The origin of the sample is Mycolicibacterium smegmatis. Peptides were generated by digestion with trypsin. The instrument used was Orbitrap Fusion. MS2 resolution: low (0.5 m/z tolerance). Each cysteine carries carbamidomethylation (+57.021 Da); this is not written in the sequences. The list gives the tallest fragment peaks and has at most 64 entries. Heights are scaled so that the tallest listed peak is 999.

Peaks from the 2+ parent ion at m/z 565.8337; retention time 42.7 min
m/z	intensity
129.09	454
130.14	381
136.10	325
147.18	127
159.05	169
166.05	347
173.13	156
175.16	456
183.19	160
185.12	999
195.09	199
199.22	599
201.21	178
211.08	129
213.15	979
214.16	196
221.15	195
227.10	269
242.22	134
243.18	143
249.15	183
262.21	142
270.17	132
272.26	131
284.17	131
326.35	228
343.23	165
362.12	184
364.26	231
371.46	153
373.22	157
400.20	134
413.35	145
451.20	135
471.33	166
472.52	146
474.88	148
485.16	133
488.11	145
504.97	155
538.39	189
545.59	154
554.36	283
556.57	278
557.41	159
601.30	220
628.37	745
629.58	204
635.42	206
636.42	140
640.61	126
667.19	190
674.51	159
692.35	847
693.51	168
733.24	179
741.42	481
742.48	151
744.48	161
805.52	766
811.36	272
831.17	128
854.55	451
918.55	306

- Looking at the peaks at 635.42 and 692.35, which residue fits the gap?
  The observed gap, 56.93, agrees with the residue mass of glycine (G), 57.02.

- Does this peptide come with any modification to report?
  Yes, the peptide has oxidation on M6.

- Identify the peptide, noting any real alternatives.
  LVIIGM(ox)QGGVK
Estimated probability: 99%
Runners-up: none found

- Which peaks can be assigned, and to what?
  y1 = 147.18 | y6 = 635.42 | y7 = 692.35 | y8 = 805.52 | y9 = 918.55 | b2 = 213.15 | b3 = 326.35 | y1-H2O = 129.09 | y4-NH3 = 343.23 | y5-NH3 = 471.33 | a2 = 185.12 | y7 13C = 693.51

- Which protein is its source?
  Quinone oxidoreductase (MSMEG_6362, A0R5Y8), residues 229 to 239.

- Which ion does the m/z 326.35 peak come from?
  You are looking at b3 at m/z 326.35, which corresponds to the first 3 residues (LVI), charge 1+.

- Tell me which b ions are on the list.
  b2 and b3.